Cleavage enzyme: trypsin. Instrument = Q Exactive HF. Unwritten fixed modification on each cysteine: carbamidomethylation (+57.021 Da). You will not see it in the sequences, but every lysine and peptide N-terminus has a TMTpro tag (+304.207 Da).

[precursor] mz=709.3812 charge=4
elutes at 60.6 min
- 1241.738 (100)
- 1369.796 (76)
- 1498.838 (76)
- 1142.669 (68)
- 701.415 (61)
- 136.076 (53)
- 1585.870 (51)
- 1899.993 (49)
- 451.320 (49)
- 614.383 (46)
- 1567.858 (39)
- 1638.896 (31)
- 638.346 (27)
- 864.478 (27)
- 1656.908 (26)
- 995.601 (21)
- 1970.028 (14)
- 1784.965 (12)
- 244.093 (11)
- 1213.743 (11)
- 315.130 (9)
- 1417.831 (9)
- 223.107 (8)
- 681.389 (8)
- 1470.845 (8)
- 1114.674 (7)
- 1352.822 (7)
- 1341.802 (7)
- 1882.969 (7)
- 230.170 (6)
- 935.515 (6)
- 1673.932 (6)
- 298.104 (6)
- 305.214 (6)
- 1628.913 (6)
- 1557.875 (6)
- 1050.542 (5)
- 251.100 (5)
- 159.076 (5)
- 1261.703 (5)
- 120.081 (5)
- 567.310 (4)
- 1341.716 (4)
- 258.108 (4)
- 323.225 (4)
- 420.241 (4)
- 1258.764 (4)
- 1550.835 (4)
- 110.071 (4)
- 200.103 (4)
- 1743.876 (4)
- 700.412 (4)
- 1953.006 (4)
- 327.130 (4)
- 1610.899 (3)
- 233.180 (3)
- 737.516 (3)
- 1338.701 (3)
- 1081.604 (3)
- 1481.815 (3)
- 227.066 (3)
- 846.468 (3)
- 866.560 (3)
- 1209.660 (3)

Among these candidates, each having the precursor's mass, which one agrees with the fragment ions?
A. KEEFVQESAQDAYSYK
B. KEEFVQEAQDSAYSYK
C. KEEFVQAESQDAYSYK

(A)
For the b and y ions, the match counts are 17 for A, 13 for B and 15 for C.

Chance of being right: 99%
Peak annotations: imm(F) = 120.081, imm(Y) = 136.076, internal SA = 159.076, internal AQ = 200.103, internal QD = 244.093, internal QE = 258.108, whole tag = 305.214, internal AQD = 315.130, y1+ = 451.320, y2+ = 614.383, y3+ = 701.415, b1+ = 737.516, y4-H2O+ = 846.468, y4+ = 864.478, b2+ = 866.560, y5+ = 935.515, b3+ = 995.601, y6+ = 1050.542, a4+ = 1114.674, b4+ = 1142.669, a5+ = 1213.743, b5+ = 1241.738, a6+ = 1341.802, b6+ = 1369.796, a7+ = 1470.845, b7-NH3+ = 1481.815, b7+ = 1498.838, a8+ = 1557.875, b8-H2O+ = 1567.858, b8+ = 1585.870, a9+ = 1628.913, b9-H2O+ = 1638.896, b9+ = 1656.908, b10+ = 1784.965, b11-NH3+ = 1882.969, b11+ = 1899.993, b12-H2O+ = 1953.006